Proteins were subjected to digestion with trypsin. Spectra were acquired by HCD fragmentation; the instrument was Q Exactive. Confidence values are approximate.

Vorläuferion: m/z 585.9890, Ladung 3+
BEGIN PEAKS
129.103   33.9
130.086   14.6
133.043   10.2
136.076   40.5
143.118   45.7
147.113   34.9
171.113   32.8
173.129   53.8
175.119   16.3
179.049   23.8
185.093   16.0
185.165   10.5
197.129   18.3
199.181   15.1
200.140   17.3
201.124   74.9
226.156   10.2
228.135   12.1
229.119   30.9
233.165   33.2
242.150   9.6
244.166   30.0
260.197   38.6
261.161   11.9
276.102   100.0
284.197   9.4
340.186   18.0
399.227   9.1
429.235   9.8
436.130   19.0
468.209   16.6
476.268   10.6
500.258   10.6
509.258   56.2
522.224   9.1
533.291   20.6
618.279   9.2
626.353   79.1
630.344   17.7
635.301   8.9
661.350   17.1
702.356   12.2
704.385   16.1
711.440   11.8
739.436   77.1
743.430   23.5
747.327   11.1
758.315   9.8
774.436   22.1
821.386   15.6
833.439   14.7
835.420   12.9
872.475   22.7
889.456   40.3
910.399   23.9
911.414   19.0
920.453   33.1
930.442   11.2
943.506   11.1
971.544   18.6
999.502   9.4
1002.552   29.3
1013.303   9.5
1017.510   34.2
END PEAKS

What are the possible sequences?
KPLESALPSEDLTDLK (99%)

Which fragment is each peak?
129.103  y1-H2O+
130.086  y1-NH3+
147.113  y1+
226.156  b2+
260.197  y2+
340.186  internal-PLE
476.268  y4+
500.258  y9-H2O++
509.258  y9++
626.353  b6+
704.385  y6+
711.440  a7+
739.436  b7+
920.453  y8+
999.502  y9-H2O+
1017.510  y9+
Another precursor seems to contribute: SLVEIADTVPK (2+), giving b2+ 201.124, y2+ 244.166, b4+ 429.235, y6+ 630.344, y7+ 743.430, y8+ 872.475, y9+ 971.544